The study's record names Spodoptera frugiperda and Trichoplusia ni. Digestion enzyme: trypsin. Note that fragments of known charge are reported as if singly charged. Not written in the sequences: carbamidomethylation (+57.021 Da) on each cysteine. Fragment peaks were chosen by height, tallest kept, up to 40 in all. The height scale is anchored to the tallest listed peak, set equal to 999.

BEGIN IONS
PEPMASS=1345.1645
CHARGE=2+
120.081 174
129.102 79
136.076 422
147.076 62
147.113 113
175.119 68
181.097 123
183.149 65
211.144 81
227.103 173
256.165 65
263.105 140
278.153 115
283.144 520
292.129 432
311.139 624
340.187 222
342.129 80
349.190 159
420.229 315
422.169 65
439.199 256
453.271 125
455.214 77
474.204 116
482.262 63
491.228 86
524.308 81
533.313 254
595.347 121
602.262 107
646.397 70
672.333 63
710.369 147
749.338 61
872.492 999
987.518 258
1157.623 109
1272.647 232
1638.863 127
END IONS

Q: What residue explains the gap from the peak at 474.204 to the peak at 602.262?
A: Observed 128.058, residue mass 128.059, matched to glutamine (Q).

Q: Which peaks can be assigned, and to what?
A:
y1 +K 147.113
y2 +M 278.153
y3 +A 349.190
y4 +A 420.229
y5 +I 533.313
y6 +I 646.397
y8 +PE 872.492
y9 +D 987.518
y11 +AV 1157.623
y12 +D 1272.647
y16 1638.863
b2 +YF 311.139
b3 +Y 474.204
b4 +Q 602.262
y1-18 129.102
a2 283.144
int. PL-28 183.149
int. PL 211.144
int. PE 227.103
int. IAA 256.165
int. YQ 292.129
int. PEI 340.187
int. DPE 342.129
int. FYQ 439.199
int. PEII 453.271
int. DPEI 455.214
int. PEIIA 524.308
int. PLVDAV 595.347
immonium F 120.081
immonium Y 136.076

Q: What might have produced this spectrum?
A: YFYQFSTNGPLVDAVDPEIIAAMK
Confidence: 99%

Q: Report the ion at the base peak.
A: The peak at m/z 872.492 is assigned to y8, which represents the last 8 residues (PEIIAAMK), charge 1+.